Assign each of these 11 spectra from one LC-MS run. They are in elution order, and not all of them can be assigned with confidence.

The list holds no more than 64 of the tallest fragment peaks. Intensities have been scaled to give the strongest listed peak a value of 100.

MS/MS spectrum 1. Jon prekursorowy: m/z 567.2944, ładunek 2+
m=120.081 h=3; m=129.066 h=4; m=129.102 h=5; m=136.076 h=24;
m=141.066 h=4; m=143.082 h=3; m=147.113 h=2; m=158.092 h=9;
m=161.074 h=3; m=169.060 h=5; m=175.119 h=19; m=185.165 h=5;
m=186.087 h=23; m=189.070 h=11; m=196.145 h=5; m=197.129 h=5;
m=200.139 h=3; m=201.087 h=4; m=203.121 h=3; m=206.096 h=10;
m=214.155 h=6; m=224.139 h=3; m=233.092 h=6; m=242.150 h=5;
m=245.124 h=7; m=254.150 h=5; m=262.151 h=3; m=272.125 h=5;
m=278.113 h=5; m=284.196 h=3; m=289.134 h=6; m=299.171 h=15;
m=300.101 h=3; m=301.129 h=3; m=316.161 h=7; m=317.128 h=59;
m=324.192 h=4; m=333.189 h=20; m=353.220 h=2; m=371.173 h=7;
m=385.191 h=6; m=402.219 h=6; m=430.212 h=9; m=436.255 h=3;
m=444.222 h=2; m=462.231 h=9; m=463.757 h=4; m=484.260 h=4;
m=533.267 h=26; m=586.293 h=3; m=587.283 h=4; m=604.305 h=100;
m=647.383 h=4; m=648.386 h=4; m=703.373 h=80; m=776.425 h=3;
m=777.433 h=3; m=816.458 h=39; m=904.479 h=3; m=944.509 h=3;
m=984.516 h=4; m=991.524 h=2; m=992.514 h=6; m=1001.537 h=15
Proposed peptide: MGQLVAAEASR isolated at M+1 (firm)
Theoretical neutral mass: 1131.5706 Da
Share of listed intensity explained: 77%
Bonds covered: 10 of 10
Interpreted peaks:
175.119	y1
262.151	y2
333.189	y3
462.231	y4
533.267	y5
604.305	y6
703.373	y7
816.458	y8
944.509	y9
1001.537	y10
189.070	b2
317.128	b3
430.212	b4
158.092	y1-NH3
245.124	y2-NH3
316.161	y3-NH3
444.222	y4-H2O
586.293	y6-H2O
587.283	y6-NH3
463.757	y9-H2O 2+
984.516	y10-NH3
300.101	b3-NH3
161.074	a2
289.134	a3
402.219	a4
143.082	int(AA)
186.087	int(GQ)
201.087	int(AE)
214.155	int(QL-CO)
242.150	int(QL)
272.125	int(AAE)
284.196	int(LVA)
299.171	int(GQL)

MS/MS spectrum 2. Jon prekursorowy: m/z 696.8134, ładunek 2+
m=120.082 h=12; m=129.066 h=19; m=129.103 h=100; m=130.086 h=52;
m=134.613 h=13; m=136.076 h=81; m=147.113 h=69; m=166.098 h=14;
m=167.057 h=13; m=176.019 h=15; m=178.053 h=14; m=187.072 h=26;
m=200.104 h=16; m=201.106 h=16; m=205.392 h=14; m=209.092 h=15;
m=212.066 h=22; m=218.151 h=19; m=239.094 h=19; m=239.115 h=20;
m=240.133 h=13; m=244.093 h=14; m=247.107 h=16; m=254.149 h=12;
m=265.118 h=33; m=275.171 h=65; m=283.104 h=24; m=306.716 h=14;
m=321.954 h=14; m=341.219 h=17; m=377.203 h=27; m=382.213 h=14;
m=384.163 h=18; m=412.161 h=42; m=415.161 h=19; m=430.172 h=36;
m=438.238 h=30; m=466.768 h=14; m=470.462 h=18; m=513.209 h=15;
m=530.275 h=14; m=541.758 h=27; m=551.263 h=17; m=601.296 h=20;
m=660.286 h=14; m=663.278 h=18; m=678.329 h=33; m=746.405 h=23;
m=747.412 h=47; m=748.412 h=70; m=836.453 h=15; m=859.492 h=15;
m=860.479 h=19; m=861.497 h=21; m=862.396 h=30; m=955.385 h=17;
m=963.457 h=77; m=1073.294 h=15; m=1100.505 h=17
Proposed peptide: EYHTFNYYGAK (fair)
Interpreted peaks:
147.113	y1
218.151	y2
275.171	y3
438.238	y4
601.296	y5
862.396	y7
963.457	y8
1100.505	y9
430.172	b3
955.385	b7
129.103	y1-H2O
130.086	y1-NH3
541.758	y9-H2O 2+
412.161	b3-H2O
513.209	b4-H2O
660.286	b5-H2O
265.118	a2
129.066	int(GA)
239.115	int(HT)
120.082	immonium F
136.076	immonium Y

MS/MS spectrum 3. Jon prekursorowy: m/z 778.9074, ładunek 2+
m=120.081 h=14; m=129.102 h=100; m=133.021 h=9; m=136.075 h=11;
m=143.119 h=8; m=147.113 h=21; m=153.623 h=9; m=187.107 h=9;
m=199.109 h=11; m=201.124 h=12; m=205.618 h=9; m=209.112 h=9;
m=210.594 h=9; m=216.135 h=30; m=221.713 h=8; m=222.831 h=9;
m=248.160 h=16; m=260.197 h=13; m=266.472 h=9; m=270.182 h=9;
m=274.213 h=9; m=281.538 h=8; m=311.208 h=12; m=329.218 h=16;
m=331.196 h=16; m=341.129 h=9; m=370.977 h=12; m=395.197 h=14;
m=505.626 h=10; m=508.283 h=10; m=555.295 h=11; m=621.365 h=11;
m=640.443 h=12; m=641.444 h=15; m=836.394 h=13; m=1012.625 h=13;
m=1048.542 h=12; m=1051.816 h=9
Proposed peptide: SKLDNYDVIIM(ox)TK isolated at M+1 (firm)
Theoretical neutral mass: 1554.7963 Da
Share of listed intensity explained: 55%
Bonds covered: 8 of 12
Interpreted peaks:
147.113	y1
248.160	y2
395.197	y3
508.283	y4
621.365	y5
216.135	b2
329.218	b3
836.394	b7
1048.542	b9
129.102	y1-H2O
331.196	y3-CH4SO
199.109	b2-NH3
311.208	b3-H2O
136.075	immonium Y

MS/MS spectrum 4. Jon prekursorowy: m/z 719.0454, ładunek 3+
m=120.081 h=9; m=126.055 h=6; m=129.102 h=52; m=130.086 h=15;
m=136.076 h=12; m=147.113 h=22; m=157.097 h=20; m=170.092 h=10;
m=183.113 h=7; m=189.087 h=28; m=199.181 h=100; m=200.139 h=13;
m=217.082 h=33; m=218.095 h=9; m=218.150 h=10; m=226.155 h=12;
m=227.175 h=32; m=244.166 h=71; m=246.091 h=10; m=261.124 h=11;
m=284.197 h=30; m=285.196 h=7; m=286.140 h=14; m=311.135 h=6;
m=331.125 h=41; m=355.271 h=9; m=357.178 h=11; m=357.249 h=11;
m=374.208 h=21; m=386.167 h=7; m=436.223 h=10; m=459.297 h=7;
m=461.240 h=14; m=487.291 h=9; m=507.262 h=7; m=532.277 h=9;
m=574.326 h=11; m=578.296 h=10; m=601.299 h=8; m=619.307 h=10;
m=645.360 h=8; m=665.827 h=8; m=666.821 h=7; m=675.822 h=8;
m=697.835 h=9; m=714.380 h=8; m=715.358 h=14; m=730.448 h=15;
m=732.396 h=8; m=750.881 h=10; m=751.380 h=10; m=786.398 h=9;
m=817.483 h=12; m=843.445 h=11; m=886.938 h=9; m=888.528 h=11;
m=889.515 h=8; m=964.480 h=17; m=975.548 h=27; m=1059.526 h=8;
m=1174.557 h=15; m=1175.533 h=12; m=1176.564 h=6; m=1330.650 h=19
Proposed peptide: LIGVEAAGLGVDTDKHAASMAK isolated at M+1 (firm)
Theoretical neutral mass: 2153.1151 Da
Share of listed intensity explained: 45%
Bonds covered: 14 of 21
Interpreted peaks:
147.113	y1
218.150	y2
436.223	y4
507.262	y5
578.296	y6
715.358	y7
843.445	y8
1059.526	y10
1174.557	y11
1330.650	y13
665.827	y13 2+
750.881	y15 2+
786.398	y16 2+
964.480	y20 2+
227.175	b2
284.197	b3
129.102	y1-H2O
130.086	y1-NH3
200.139	y2-H2O
199.181	a2
286.140	int(GVE)
357.178	int(GVEA)
751.380	y15 2+ isotope

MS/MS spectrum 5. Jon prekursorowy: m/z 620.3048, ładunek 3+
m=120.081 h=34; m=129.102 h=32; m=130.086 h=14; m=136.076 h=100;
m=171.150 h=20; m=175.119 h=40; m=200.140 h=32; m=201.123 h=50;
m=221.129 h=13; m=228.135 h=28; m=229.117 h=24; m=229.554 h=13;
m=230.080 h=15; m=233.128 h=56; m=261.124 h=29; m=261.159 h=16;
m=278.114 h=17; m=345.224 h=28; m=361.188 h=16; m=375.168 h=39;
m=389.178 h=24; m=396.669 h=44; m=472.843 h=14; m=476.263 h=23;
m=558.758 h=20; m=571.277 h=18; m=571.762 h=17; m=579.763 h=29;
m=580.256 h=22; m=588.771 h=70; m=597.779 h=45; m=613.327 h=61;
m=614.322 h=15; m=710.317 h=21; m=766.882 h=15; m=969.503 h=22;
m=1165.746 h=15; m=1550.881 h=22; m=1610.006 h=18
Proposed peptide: VEPYNLGDNEIHMAVR isolated at M+2 (good)
Theoretical neutral mass: 1855.8887 Da
Share of listed intensity explained: 36%
Bonds covered: 7 of 15
Interpreted peaks:
175.119	y1
345.224	y3
476.263	y4
613.327	y5
969.503	y8
571.277	y10 2+
229.117	b2
201.123	a2
375.168	int(PYN)
136.076	immonium Y

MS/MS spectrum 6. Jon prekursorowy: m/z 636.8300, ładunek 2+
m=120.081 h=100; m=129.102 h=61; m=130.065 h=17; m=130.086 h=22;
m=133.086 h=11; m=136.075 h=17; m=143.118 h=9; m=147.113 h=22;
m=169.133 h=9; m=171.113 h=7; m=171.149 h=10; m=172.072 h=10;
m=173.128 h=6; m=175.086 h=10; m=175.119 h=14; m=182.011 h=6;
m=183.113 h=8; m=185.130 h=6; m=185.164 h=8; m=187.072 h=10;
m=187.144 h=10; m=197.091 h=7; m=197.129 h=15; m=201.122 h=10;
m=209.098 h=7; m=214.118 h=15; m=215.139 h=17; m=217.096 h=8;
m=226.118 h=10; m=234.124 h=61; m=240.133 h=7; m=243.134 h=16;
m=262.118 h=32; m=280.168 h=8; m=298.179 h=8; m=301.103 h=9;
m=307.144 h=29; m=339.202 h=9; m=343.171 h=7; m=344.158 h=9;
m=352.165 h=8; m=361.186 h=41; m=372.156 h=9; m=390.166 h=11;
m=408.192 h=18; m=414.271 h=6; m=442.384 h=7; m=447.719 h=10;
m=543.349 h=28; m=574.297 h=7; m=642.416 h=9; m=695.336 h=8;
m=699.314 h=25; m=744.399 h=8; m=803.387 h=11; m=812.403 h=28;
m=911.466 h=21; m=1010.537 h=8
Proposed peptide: NFVVIGSFTC(cam)K isolated at M+1 (firm)
Theoretical neutral mass: 1270.6380 Da
Share of listed intensity explained: 55%
Bonds covered: 7 of 10
Interpreted peaks:
147.113	y1
307.144	y2
408.192	y3
699.314	y6
812.403	y7
911.466	y8
1010.537	y9
262.118	b2
361.186	b3
129.102	y1-H2O
130.086	y1-NH3
447.719	y8-NH3 2+
344.158	b3-NH3
234.124	a2
143.118	int(IG-CO)
171.113	int(IG)
120.081	immonium F

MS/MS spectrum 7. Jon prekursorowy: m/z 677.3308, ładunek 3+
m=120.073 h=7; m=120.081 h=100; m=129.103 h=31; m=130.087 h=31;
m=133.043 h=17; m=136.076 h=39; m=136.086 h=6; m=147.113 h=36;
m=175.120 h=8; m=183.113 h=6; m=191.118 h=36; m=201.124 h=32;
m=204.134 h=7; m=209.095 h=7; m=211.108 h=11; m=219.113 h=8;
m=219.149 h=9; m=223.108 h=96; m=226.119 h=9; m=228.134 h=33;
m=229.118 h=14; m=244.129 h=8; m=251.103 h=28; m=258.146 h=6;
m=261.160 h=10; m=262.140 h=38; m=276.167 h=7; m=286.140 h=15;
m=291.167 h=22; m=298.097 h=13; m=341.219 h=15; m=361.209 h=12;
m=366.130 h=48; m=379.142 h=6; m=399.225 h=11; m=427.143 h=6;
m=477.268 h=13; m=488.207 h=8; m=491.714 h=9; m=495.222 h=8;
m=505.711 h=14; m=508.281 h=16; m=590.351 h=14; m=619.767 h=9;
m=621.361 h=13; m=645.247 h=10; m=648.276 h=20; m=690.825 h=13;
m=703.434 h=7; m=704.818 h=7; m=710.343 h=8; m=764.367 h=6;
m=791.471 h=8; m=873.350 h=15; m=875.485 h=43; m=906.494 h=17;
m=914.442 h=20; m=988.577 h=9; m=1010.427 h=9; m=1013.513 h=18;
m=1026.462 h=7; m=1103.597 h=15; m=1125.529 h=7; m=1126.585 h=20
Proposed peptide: AFC(cam)HEIDHLDGILFVDK isolated at M+1 (firm)
Theoretical neutral mass: 2027.9775 Da
Share of listed intensity explained: 44%
Bonds covered: 13 of 16
Interpreted peaks:
147.113	y1
262.140	y2
361.209	y3
508.281	y4
621.361	y5
791.471	y7
906.494	y8
219.113	b2
379.142	b3
645.247	b5
873.350	b7
1010.427	b8
505.711	b8 2+
619.767	b10 2+
648.276	b11 2+
704.818	b12 2+
129.103	y1-H2O
130.087	y1-NH3
244.129	y2-H2O
191.118	a2
286.140	int(LDG)
399.225	int(LDGI)
427.143	int(C(cam)HE)
495.222	int(HEID)
120.081	immonium F
133.043	immonium C(cam)

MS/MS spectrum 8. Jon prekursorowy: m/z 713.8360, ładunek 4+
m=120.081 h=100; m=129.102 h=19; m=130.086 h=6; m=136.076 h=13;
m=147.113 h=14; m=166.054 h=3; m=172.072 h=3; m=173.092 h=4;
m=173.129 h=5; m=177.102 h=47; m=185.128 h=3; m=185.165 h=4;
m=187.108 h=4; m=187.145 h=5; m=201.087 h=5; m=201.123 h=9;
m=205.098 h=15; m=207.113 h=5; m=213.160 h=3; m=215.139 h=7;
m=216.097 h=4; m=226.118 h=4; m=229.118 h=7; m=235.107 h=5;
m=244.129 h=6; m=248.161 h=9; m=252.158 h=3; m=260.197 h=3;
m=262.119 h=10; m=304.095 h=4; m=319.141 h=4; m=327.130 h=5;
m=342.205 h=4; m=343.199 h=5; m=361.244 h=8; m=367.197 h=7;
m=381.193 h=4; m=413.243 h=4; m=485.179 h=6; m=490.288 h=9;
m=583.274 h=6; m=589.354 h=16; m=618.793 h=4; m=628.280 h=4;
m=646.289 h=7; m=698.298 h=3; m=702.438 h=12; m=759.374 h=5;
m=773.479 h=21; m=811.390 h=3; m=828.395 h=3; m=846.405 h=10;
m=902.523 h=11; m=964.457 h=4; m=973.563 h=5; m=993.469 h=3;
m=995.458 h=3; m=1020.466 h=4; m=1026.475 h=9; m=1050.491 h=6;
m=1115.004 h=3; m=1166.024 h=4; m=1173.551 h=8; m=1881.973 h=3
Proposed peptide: GFGFITGEDGKDVFAHFSQIN(deam)SEGYK isolated at M+1 (fair)
Interpreted peaks:
147.113	y1
367.197	y3
583.274	y5
698.298	y6
811.390	y7
1026.475	y9
1173.551	y10
964.457	y17 2+
1115.004	y20 2+
205.098	b2
262.119	b3
129.102	y1-H2O
130.086	y1-NH3
177.102	a2
187.145	int(IT-CO)
201.123	int(IN(deam)-CO)
207.113	int(FS-CO)
215.139	int(IT)
216.097	int(SQ)
229.118	int(IN(deam))
235.107	int(FS)
244.129	int(KD)
343.199	int(KDV)
120.081	immonium F
136.076	immonium Y

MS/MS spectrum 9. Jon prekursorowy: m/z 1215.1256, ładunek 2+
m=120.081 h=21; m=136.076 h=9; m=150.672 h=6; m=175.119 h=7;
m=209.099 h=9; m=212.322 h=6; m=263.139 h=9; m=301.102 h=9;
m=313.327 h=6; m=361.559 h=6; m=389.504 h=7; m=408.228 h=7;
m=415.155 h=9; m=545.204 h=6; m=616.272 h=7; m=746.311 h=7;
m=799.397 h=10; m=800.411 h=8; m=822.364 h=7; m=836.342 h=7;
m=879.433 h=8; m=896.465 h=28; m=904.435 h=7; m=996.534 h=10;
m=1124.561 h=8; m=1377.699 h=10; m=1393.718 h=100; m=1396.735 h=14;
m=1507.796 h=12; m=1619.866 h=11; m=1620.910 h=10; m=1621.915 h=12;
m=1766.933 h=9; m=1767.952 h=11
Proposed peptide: VANNDFFLIPTAEVPVTNFYR isolated at M+2 (good)
Theoretical neutral mass: 2426.2270 Da
Share of listed intensity explained: 57%
Bonds covered: 7 of 20
Interpreted peaks:
175.119	y1
799.397	y6
896.465	y7
1124.561	y9
1393.718	y12
1619.866	y14
1766.933	y15
879.433	y7-NH3
904.435	b8-NH3
408.228	int(FFL)
415.155	int(ANND)
120.081	immonium F
136.076	immonium Y

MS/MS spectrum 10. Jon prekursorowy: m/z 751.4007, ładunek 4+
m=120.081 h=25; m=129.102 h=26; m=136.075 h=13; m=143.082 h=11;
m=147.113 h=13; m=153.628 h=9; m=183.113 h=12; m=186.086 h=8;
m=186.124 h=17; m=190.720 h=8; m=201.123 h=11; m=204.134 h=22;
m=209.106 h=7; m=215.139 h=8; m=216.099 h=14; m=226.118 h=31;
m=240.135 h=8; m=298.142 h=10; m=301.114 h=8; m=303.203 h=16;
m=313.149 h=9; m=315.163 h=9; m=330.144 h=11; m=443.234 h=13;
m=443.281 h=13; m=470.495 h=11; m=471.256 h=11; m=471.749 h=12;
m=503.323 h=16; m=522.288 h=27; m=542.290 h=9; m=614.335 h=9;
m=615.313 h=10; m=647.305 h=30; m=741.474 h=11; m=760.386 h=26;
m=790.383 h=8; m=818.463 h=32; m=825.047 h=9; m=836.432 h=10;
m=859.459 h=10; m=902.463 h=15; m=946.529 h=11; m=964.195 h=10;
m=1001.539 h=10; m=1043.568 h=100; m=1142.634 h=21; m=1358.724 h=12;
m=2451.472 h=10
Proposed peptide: AAPSYGLEIVTAGVTNVSEVPQSLDSIVGK isolated at M+1 (good)
Theoretical neutral mass: 3000.5655 Da
Share of listed intensity explained: 63%
Bonds covered: 13 of 29
Interpreted peaks:
147.113	y1
204.134	y2
303.203	y3
503.323	y5
818.463	y8
946.529	y9
1043.568	y10
522.288	y10 2+
1142.634	y11
1358.724	y13
143.082	b2
240.135	b3
902.463	b9
1001.539	b10
129.102	y1-H2O
186.124	y2-H2O
183.113	int(VT-H2O)
201.123	int(VT)
216.099	int(TN)
226.118	int(PQ)
313.149	int(PQS)
647.305	int(PSYGLE)
136.075	immonium Y

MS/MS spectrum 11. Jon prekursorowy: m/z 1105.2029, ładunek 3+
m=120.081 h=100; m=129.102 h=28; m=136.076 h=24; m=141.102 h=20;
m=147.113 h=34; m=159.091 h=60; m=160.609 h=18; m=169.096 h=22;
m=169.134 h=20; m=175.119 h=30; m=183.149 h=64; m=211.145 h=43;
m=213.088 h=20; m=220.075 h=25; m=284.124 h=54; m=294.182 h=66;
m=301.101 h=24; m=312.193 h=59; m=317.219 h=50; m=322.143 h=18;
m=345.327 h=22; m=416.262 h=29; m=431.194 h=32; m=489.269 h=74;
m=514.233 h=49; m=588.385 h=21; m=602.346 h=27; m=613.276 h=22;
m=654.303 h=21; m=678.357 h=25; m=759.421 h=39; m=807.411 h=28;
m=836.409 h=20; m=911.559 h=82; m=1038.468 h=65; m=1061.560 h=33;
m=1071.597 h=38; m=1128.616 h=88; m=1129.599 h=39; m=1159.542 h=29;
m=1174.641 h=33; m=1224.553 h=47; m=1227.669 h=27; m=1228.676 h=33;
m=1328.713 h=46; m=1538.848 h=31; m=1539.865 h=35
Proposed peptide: NALEHLEC(cam)AWEN(deam)GFTPLTVGC(cam)PVIIGDGLK isolated at M+2 (good)
Theoretical neutral mass: 3310.6002 Da
Share of listed intensity explained: 63%
Bonds covered: 14 of 29
Interpreted peaks:
147.113	y1
317.219	y3
489.269	y5
602.346	y6
911.559	y9
1071.597	y10
1128.616	y11
1227.669	y12
1328.713	y13
1538.848	y15
678.357	b6
807.411	b7
1038.468	b9
1224.553	b10
129.102	y1-H2O
183.149	int(PL-CO)
211.145	int(PL)
294.182	int(TPL-H2O)
312.193	int(TPL)
120.081	immonium F
159.091	immonium W
1228.676	y12 isotope
1539.865	y15 isotope

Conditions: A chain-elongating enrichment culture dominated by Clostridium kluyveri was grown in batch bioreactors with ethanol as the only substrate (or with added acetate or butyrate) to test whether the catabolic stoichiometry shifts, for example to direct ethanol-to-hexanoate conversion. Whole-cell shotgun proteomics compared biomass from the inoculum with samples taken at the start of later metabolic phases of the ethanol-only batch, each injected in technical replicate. The proteins underwent trypsin digestion. MS instrument: Q Exactive | fragmentation: HCD.